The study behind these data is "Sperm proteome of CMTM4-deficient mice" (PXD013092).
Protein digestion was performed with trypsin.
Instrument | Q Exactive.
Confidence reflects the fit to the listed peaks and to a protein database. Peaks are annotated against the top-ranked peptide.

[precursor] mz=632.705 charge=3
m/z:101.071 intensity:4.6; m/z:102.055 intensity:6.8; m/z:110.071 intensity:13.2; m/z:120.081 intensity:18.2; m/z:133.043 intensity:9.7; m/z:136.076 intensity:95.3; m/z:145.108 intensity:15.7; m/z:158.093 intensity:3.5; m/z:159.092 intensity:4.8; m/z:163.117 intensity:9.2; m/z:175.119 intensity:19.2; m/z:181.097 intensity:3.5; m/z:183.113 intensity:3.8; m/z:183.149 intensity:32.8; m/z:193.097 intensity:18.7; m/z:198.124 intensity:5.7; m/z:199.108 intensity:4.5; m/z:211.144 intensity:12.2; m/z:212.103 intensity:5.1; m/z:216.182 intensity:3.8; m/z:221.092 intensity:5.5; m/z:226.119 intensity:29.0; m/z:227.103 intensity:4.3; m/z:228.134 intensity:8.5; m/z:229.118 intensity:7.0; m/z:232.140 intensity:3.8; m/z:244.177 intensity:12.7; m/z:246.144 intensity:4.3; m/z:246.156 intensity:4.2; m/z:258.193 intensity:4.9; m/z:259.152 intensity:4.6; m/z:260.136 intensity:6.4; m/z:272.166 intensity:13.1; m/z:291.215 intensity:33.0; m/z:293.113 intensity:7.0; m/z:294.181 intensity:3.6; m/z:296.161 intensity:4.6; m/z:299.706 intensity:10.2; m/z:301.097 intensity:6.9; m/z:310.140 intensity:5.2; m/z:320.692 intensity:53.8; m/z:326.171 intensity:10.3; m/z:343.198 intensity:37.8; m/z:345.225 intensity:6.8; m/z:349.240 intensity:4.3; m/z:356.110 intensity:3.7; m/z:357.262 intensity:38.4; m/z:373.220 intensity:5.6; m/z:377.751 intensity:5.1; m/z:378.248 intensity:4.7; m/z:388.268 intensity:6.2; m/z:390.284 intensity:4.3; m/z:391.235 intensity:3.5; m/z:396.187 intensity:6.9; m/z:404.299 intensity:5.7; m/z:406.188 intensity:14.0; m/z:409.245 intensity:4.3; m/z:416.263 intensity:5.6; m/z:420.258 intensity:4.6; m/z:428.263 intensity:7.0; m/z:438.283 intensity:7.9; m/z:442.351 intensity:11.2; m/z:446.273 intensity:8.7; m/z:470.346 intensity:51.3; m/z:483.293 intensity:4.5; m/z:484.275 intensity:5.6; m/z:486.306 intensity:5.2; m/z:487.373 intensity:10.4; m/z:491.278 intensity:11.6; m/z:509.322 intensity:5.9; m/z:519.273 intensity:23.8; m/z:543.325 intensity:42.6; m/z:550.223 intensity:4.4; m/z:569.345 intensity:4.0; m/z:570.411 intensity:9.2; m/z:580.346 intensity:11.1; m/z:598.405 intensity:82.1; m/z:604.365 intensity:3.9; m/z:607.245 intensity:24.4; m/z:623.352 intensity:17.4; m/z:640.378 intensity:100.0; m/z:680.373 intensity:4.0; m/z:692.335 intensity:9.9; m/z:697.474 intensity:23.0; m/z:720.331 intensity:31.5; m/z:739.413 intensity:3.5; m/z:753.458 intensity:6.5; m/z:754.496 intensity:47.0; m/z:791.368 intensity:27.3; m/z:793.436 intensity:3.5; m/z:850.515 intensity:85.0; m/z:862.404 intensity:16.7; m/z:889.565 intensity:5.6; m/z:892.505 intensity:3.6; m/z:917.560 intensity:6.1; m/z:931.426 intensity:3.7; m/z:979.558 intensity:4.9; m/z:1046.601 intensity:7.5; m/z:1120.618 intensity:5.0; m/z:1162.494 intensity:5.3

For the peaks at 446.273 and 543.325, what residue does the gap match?
Peak-to-peak difference 97.052; matches proline (P), residue mass 97.053.

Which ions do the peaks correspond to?
640.378,y6
136.076,Y immonium
850.515,y8
598.405,b4
320.692,y6^2+
470.346,b3
754.496,b6
543.325,y5
357.262,b2
183.149,internal-PL-CO
697.474,b5
175.119,y1
193.097,internal-GY-CO
623.352,y6-NH3
145.108,whole tag
272.166,y5^2+
244.177,b1
211.144,internal-PL
442.351,a3
570.411,a4
446.273,y4
228.134,internal-QV
1046.601,b8
428.263,y4-H2O
293.113,internal-YE
102.055,E immonium
345.225,y3
753.458,y7
917.560,b7
889.565,a7
221.092,internal-GY
979.558,y9
296.161,internal-PPT
101.071,Q immonium
199.108,internal-PT
227.103,internal-EP
409.245,internal-LPPT
232.140,y2
216.182,a1
158.093,y1-NH3
181.097,internal-PT-H2O

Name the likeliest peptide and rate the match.
(+144.10)-VLIQVGYEPLPPTIGR, 99%

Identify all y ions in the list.
y1, y2, y3, y4, y5, y6, y7, y8 and y9.

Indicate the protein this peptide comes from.
Mitochondrial carrier homolog 2 (Mtch2, Q791V5), residues 26 to 41.

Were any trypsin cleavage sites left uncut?
There are none.

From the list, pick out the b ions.
b1, b2, b3, b4, b5, b6, b7 and b8.